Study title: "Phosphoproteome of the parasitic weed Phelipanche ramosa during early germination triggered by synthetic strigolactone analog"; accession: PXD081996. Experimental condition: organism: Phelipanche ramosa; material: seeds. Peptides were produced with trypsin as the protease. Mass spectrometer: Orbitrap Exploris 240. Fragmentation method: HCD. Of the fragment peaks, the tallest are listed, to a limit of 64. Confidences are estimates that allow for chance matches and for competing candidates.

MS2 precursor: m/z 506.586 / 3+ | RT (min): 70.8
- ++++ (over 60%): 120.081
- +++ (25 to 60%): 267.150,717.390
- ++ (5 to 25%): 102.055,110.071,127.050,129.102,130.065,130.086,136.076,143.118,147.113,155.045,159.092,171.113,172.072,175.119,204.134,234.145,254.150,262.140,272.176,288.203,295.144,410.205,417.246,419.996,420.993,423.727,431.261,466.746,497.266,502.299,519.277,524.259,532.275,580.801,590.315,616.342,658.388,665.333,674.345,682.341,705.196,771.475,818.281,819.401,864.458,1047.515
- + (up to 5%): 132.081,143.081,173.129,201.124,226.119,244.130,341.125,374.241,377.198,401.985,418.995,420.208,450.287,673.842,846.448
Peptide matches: {"GNWLDLHYKEDK": 0.99}
Modified residues: none | Theoretical neutral mass: 1516.7310 Da | Bond coverage: 9 of 11 | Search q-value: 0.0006 | Measured neutral mass: 1516.736 Da | Order not shown by the fragments: G1-N2, K9-E10
Fragment ions: 147.113 [y1], 262.140 [y2], 519.277 [y4], 682.341 [y5], 819.401 [y6], 410.205 [y6 2+], 466.746 [y7 2+], 1047.515 [y8], 524.259 [y8 2+], 580.801 [y9 2+], 673.842 [y10 2+], 172.072 [b2], 129.102 [y1-H2O], 130.086 [y1-NH3], 244.130 [y2-H2O], 665.333 [y10-NH3 2+], 155.045 [b2-NH3], 341.125 [b3-NH3], 102.055 [Imm-E], 110.071 [Imm-H], 136.076 [Imm-Y], 159.092 [Imm-W], 674.345 [y10 2+ isotope]